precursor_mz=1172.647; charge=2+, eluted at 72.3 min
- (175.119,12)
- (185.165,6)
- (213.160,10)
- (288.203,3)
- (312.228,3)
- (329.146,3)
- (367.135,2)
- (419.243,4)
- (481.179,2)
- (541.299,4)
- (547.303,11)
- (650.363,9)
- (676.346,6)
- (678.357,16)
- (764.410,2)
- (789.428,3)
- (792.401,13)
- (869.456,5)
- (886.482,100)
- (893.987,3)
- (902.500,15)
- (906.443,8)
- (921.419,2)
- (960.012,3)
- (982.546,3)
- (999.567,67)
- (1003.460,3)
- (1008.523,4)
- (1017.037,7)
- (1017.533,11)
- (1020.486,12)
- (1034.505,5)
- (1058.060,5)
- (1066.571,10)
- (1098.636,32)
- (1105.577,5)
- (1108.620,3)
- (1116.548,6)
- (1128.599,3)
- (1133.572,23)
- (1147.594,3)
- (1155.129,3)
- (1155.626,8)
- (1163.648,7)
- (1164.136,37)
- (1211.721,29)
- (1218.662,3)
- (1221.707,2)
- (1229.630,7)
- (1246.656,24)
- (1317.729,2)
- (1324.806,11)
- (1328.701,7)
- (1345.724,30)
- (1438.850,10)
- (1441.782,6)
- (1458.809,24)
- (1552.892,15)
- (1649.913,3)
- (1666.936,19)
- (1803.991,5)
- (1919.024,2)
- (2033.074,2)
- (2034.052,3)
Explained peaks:
175.119	y1
185.165	a2
213.160	b2
288.203	y2
312.228	b3
329.146	int. VND
367.135	int. NDH
419.243	y3
481.179	int. NDHN
541.299	b5
547.303	y4
650.363	a6
676.346	y5
678.357	b6
764.410	a7
789.428	y6
792.401	b7
869.456	y7-NH3
886.482	y7
893.987	y15-NH3²⁺
902.500	y15²⁺
906.443	b8
960.012	y16²⁺
982.546	y8-NH3
999.567	y8
1003.460	b9-NH3
1008.523	y17-NH3²⁺
1017.037	y17²⁺
1017.533	y17²⁺ 13C
1020.486	b9
1058.060	y18-NH3²⁺
1066.571	y18²⁺
1098.636	y9
1105.577	a10
1116.548	b10-NH3
1133.572	b10
1163.648	p-H2O²⁺
1164.136	p-NH3²⁺
1211.721	y10
1218.662	a11
1229.630	b11-NH3
1246.656	b11
1317.729	a12
1324.806	y11
1328.701	b12-NH3
1345.724	b12
1438.850	y12
1441.782	b13-NH3
1458.809	b13
1552.892	y13
1649.913	y14-NH3
1666.936	y14
1803.991	y15
1919.024	y16
2033.074	y17
2034.052	y17 13C
Candidate: VIVNDHNNNLLVLPLEQMLR
Conf.: very high
Modified residues: none; Formula: C103H174N30O30S; Theoretical neutral mass: 2343.2733 Da; Bond coverage: 18 of 19; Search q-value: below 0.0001; Protein match: Protein HflK (hflK, A0A6L9JV87); Protein positions: 333-352; Measured neutral mass: 2343.279 Da; Residues whose order the peaks leave open: V1-I2

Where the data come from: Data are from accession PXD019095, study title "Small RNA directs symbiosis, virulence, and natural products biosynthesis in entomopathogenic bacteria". Sample: Photorhabdus laumondii. Digestion of the proteins employed trypsin. Instrument: Q Exactive.